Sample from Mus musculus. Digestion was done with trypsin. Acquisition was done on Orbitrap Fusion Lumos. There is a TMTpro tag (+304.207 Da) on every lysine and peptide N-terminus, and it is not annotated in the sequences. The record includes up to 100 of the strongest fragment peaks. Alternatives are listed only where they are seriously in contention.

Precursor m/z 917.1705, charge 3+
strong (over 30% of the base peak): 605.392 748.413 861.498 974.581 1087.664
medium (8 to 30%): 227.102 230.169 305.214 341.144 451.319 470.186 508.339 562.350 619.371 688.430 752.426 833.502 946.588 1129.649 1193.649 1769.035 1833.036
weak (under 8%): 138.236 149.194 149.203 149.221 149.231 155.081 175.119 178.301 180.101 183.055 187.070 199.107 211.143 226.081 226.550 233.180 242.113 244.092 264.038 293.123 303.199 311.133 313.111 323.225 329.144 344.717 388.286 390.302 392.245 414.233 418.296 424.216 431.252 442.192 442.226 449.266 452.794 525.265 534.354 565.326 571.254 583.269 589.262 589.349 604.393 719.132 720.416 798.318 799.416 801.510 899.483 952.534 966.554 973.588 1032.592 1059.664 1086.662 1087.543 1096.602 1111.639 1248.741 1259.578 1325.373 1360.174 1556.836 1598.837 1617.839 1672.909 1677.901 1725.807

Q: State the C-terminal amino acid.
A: Lysine [K].

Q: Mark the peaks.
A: 451.319 [y1 +K], 508.339 [y2 +G], 605.392 [y3 +P], 303.199 [y3^2], 752.426 [y4 +M(ox)], 952.534 [y6 +SI], 1096.602 [y8 +GS], 1193.649 [y9 +P], 392.245 [b1 +S], 449.266 [b2 +G], 562.350 [b3 +L], 619.371 [b4 +G], 748.413 [b5 +E], 861.498 [b6 +L], 974.581 [b7 +I], 1087.664 [b8 +L], 1556.836 [b12], 688.430 [y4-CH4SO], 801.510 [y5-CH4SO], 1032.592 [y8-CH4SO], 1129.649 [y9-CH4SO], 1598.837 [y13-CH4SO], 431.252 [b2-H2O], 534.354 [a3], 720.416 [a5], 833.502 [a6], 946.588 [a7], 1059.664 [a8], 155.081 [internal-PG], 187.070 [internal-GE], 199.107 [internal-PE-CO], 211.143 [internal-LP], 226.081 [internal-EN-H2O], 227.102 [internal-PE], 242.113 [internal-PGS], 244.092 [internal-EN], 329.144 [internal-PGSS], 341.144 [internal-PEN], 442.226 [internal-PGSSI], 470.186 [internal-PENE], 589.262 [internal-PGSSIM(ox)], 305.214 [whole tag]

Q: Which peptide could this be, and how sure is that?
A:
  SGLGELILPENEPGSSIM(ox)PGK, probability 99%

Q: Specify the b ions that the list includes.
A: b1, b2, b3, b4, b5, b6, b7, b8 and b12.